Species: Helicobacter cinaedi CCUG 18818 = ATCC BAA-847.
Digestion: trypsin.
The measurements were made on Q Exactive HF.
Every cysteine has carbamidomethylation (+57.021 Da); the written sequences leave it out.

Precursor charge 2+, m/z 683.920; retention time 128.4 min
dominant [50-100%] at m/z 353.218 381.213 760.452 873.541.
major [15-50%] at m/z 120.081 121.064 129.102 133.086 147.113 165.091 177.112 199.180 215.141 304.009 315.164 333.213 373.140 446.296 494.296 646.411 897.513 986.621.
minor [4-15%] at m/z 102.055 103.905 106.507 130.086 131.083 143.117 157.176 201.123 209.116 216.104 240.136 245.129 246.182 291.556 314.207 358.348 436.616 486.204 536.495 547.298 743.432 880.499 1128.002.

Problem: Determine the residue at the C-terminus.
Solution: Lysine, K.

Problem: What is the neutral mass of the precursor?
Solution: Result 1365.825 Da; calc: (m/z − 1.00728) × 2.

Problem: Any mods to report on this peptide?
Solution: Yes, the following: cyclisation to pyroglutamate on the N-terminus.

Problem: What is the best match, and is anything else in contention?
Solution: (-17.03)-QGVLLLNSILSVK
Chance of being right: 99%

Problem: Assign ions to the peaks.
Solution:
129.102,y1-18
130.086,y1-17
147.113,y1
201.123,internal-SI
240.136,a3
246.182,y2
314.207,internal-SIL
315.164,internal-LNS
333.213,y3
353.218,a4
381.213,b4
446.296,y4
494.296,b5
646.411,y6
743.432,y7-17
760.452,y7
873.541,y8
986.621,y9

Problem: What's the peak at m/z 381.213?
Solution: The ion b4 gives the peak at m/z 381.213; it corresponds to the first 4 residues (QGVL), charge 1+.

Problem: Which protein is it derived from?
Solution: Uracil-DNA glycosylase (ung, A0AAI8QH89), residues 131 to 143.